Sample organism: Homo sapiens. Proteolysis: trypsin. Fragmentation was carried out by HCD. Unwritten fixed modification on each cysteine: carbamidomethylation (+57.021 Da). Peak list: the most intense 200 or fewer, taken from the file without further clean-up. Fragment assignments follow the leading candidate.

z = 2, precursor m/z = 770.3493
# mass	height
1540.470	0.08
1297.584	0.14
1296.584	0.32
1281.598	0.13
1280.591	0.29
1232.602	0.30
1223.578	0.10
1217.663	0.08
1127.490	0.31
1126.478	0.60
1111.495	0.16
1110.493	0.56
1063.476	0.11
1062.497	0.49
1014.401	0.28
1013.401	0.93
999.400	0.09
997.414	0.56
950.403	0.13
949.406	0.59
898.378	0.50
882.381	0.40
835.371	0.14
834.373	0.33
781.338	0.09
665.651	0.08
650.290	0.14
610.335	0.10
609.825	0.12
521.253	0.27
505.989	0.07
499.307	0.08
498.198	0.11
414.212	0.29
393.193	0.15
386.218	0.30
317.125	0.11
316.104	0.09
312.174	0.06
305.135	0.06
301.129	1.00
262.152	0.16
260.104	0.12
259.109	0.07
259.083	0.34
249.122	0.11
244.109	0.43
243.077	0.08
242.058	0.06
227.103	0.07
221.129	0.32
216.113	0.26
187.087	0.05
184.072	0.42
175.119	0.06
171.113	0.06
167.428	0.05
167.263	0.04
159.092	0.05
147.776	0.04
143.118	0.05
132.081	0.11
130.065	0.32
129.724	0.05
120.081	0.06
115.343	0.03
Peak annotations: y1 = 175.12; y2 = 262.15; y3 = 393.19; y4 = 521.25; y5 = 650.29; y7 = 898.38; y8 = 1013.40; y9 = 1126.48; y11 = 1296.58; b2 = 244.11; b3 = 301.13; b4 = 414.21; y7-CH4SO = 834.37; y8-CH4SO = 949.41; y8-H2O 2+ = 498.20; a2 = 216.11; a4 = 386.22; int. GL-CO = 143.12; int. GL = 171.11; int. QM = 260.10; imm. W = 159.09; y7-CH4SO M+1 = 835.37; y8-CH4SO M+1 = 950.40; y8 M+1 = 1014.40; y9 M+1 = 1127.49; y11 M+1 = 1297.58
Top candidate: GWGLLDTM[+15.9949]EQMSR [0.99]
Theoretical neutral mass: 1538.6857 Da
Explained intensity: 54%
Bond coverage: 10 of 12
Protein: Carboxylesterase 3 (CES3, Q6UWW8)
Residues: 355-367